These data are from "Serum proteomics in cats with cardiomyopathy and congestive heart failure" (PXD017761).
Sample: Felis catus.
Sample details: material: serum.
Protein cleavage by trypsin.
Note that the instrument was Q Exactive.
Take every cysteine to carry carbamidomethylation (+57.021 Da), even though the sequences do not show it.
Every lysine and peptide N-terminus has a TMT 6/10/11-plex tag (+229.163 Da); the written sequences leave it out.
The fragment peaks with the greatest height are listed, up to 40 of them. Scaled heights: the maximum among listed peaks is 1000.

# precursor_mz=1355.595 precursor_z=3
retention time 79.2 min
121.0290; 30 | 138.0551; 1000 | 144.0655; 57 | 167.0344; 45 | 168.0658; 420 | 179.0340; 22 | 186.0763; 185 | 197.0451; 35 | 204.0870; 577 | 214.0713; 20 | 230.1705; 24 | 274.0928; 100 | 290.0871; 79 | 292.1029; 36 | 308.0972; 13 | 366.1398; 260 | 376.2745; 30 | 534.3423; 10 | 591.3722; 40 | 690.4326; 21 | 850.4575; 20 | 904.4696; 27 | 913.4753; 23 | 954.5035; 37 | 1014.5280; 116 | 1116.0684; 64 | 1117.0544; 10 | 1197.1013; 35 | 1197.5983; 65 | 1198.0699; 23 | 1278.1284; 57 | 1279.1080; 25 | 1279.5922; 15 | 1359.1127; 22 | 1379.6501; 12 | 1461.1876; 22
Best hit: NSSLCALCVGSAK plus an N-glycan near 2239 Da; its composition is open, taking the precursor as the M+1 isotope peak
ID confidence: probable
Also possible: none
Labelled peaks:
y1	376.27
y3	534.34
y5	690.43
y6	850.46
HexNAc fragment	138.06
HexNAc fragment	144.07
HexNAc-2H2O	168.07
HexNAc-H2O	186.08
HexNAc	204.09
HexHexNAc	366.14
Y1^2+	1014.53
Y2^2+	1116.07
Y3^2+	1197.10
Y4^2+	1278.13
intact tag	230.17
Y3^2+ 13C	1197.60